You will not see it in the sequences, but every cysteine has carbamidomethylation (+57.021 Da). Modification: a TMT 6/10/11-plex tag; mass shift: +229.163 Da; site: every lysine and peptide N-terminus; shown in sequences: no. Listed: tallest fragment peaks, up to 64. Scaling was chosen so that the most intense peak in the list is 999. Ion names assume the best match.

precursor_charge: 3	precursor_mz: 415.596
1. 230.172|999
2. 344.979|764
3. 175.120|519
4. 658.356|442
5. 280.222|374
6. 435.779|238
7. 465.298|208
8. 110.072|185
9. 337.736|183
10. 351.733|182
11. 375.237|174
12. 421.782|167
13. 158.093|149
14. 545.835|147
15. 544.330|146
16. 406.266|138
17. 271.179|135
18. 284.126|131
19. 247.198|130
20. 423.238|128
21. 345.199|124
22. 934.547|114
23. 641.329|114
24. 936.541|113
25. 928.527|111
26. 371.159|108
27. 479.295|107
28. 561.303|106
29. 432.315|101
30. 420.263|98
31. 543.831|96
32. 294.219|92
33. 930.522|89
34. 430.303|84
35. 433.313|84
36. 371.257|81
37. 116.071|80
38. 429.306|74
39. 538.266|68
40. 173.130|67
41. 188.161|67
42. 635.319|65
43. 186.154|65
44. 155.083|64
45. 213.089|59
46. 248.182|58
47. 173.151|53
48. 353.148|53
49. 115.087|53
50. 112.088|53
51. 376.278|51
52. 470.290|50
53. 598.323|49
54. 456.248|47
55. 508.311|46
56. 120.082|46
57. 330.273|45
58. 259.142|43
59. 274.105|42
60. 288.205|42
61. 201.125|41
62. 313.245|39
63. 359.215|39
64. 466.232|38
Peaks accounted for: immonium R-NH3 112.09, y1-NH3 158.09, y1 175.12, tag ion 230.17, y2-NH3 271.18, int GES 274.11, int PGE 284.13, y2 288.21, b1^2+ 294.22, int PGES 371.16, b3^2+ 371.26, y3 375.24, b4^2+ 435.78, b5-H2O^2+ 470.29, b5^2+ 479.30, y5 561.30, y6-NH3 641.33, y6 658.36
Rank 1: KPGESLR
Confidence: 0.99
Calculated monoisotopic mass: 1243.7654 Da | Intensity explained: 41% | Bond coverage: 6 of 6 | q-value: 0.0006 | Precursor neutral mass: 1243.766 Da | Residues whose order the peaks leave open: none

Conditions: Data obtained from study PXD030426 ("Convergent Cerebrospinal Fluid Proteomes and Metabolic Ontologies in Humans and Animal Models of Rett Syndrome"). Species listed for the study: Homo sapiens and Rattus norvegicus. The proteins were cleaved with trypsin. Instrument: Orbitrap Fusion Lumos; fragmentation: HCD.